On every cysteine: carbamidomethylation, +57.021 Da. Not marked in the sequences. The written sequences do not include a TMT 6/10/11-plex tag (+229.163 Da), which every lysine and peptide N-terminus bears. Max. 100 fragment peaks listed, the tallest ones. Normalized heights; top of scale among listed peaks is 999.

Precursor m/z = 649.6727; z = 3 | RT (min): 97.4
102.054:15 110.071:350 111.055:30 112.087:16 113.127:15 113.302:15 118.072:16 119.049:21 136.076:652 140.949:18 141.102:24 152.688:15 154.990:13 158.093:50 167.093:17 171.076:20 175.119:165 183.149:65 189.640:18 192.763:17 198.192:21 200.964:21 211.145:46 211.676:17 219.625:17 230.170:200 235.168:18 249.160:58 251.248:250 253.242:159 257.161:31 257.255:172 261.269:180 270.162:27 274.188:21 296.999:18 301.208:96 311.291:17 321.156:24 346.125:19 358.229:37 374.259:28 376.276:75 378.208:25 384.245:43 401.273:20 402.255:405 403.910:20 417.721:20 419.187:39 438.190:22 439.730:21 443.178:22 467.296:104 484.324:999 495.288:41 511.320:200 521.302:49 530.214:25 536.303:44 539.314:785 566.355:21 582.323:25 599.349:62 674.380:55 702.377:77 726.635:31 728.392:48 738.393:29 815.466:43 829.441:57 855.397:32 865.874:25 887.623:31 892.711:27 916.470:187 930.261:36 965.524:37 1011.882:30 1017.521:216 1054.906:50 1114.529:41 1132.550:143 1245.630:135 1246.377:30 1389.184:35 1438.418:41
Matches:
- ATHYLDTSTEDPIVR (99%)
Formula: C82[13C]4H136N21[15N]O29 | Precursor error: +0.7 ppm | Share of listed intensity explained: 73% | Cleavages seen: 13 of 14 | Organism: Mytilus galloprovincialis | Measured neutral mass: 1945.996 Da | Residues the ladder does not order: P12-I13
Fragment ions: 102.054 -> imm E, 110.071 -> imm H, 112.087 -> imm R-NH3, 136.076 -> imm Y, 158.093 -> y1-NH3, 175.119 -> y1, 183.149 -> PI-CO internal, 211.145 -> PI internal, 230.170 -> cleaved tag, 257.161 -> y2-NH3, 270.162 -> b3²⁺, 274.188 -> y2, 301.208 -> b1, 346.125 -> TED internal, 374.259 -> a2, 384.245 -> b2-H2O, 402.255 -> b2, 443.178 -> TEDP internal, 467.296 -> y4-NH3, 484.324 -> y4, 511.320 -> a3, 521.302 -> b3-H2O, 539.314 -> b3, 582.323 -> y5-NH3, 599.349 -> y5, 674.380 -> a4, 702.377 -> b4, 728.392 -> y6, 815.466 -> b5, 829.441 -> y7, 916.470 -> y8, 1017.521 -> y9, 1114.529 -> y10-H2O, 1132.550 -> y10, 1245.630 -> y11

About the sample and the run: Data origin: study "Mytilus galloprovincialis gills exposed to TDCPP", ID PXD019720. The material is from Mytilus galloprovincialis. Experimental condition: run type: fraction series; material: gills; mixed conditions: control, solvent control (acetone) and TDCPP 10 µg/L at 7 and 28 days; extract: high pH reversed-phase peptide fraction; fraction: fraction 2. Digested with trypsin. Source instrument: LTQ Orbitrap Elite.